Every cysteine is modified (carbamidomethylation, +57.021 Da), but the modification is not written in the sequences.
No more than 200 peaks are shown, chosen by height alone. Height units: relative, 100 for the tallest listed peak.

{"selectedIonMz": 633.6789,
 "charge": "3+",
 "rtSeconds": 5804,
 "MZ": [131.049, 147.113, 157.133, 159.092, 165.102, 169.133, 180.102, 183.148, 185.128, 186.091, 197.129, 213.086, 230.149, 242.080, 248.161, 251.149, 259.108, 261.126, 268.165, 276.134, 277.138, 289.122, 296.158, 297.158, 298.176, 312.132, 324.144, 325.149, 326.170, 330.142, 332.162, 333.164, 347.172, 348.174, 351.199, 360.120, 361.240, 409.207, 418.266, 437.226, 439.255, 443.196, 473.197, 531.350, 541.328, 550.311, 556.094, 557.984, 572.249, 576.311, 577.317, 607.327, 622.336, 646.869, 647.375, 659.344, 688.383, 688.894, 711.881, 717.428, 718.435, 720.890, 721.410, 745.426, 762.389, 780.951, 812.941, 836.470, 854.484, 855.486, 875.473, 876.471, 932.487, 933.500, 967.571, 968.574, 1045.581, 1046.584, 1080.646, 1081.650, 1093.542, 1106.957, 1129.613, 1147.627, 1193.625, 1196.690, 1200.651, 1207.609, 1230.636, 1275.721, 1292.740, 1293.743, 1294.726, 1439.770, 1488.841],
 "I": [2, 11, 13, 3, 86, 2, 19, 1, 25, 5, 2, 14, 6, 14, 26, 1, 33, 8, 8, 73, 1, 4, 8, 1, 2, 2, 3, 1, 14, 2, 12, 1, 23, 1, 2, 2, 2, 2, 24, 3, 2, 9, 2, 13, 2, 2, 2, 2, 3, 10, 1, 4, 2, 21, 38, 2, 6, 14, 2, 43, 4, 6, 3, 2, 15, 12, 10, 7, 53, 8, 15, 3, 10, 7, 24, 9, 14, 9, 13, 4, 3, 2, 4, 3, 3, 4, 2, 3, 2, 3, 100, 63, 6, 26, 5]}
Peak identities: y1+ 147.113 | y2+ 248.161 | y3+ 361.240 | y4+ 418.266 | y5+ 531.350 | y6+ 717.428 | y7+ 854.484 | y8+ 967.571 | y9+ 1080.646 | y11+ 1292.740 | y11++ 646.869 | y12+ 1439.770 | b2+ 276.134 | b3+ 347.172 | y2-H2O+ 230.149 | y7-H2O+ 836.470 | y11-NH3+ 1275.721 | y12-NH3++ 711.881 | b2-NH3+ 259.108 | b3-NH3+ 330.142 | int. AL-CO 157.133 | int. AL 185.128 | int. PD 213.086 | int. LH 251.149 | int. LM(+15.99) 261.126 | int. HW 324.144 | int. PDI 326.170 | int. ALM(+15.99) 332.162 | int. M(+15.99)PD 360.120 | int. LHW 437.226 | int. PDIL 439.255 | int. ILHW 550.311 | int. PDILH 576.311 | int. PDILHW 762.389 | imm. W 159.092 | b2+ 13C 277.138 | int. HW 13C 325.149 | int. ALM(+15.99) 13C 333.164 | b3+ 13C 348.174 | int. PDILH 13C 577.317 | y6+ 13C 718.435 | y7+ 13C 855.486 | y8+ 13C 968.574 | y9+ 13C 1081.650 | y11+ 13C 1293.743
Best hit: FQALM(+15.99)PDILHWLGITK
Match probability: 0.99
Chemical formula: C90H139N21O22S
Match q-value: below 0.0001
Protein: GTP cyclohydrolase II (SMACR_07018, A0A8S8ZCW7)
Organism: Sordaria macrospora
Precursor neutral mass: 1898.015 Da

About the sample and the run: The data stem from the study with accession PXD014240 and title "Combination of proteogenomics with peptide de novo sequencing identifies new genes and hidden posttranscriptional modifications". The material is from Sordaria macrospora. Sample details: strain: R19027 (wild type); genotype: wild type; genome: PRJNA391581; material: mycelium; time: 7 days; medium: BMM liquid medium; method: trypsin digestion, pH 8. The peptides result from digestion with trypsin.